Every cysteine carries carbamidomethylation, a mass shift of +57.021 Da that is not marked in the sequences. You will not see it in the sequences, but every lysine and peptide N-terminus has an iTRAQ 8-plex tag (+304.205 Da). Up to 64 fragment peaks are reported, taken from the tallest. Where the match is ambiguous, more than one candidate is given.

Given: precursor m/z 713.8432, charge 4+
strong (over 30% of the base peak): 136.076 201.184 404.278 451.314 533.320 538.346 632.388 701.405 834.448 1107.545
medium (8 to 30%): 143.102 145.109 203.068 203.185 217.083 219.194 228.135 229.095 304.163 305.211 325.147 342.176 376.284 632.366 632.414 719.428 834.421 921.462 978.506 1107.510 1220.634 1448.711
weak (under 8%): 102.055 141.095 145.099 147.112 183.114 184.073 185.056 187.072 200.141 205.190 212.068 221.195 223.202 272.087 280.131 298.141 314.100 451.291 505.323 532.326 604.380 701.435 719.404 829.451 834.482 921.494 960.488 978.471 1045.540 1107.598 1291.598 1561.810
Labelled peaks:
451.314	y1 +K
538.346	y2 +S
701.405	y3 +Y
1045.540	y6 +SEQ
1291.598	y8 +MD
404.278	b1 +V
533.320	b2 +E
632.388	b3 +V
719.428	b4 +S
834.448	b5 +D
921.494	b6 +S
978.506	b7 +G
1107.545	b8 +E
1220.634	b9 +L
1448.711	b11 +NN
1561.810	b12 +L
960.488	b7-H2O
376.284	a1
505.323	a2
187.072	internal-GE
217.083	internal-SE
228.135	internal-LN
342.176	internal-LNN
102.055	E immonium
136.076	Y immonium
305.211	intact tag
Sequences that fit:
#1 VEVSDSGELNNLMDSEQYSK, probability 99%
Modified residues: only the fixed ones
Chemical formula: C106[13C]14H194N30[15N]2O45S
Monoisotopic mass: 2851.4007 Da
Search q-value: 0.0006
Source protein: Glycine cleavage system H protein (Ahy_A04g020187, A0A445DHE6)
Taxon: Arachis hypogaea
Measured neutral mass: 2851.344 Da

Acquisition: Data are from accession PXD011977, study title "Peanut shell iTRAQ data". The sample is from Arachis hypogaea. The enzyme used for digestion was trypsin. These spectra were measured on TripleTOF 5600.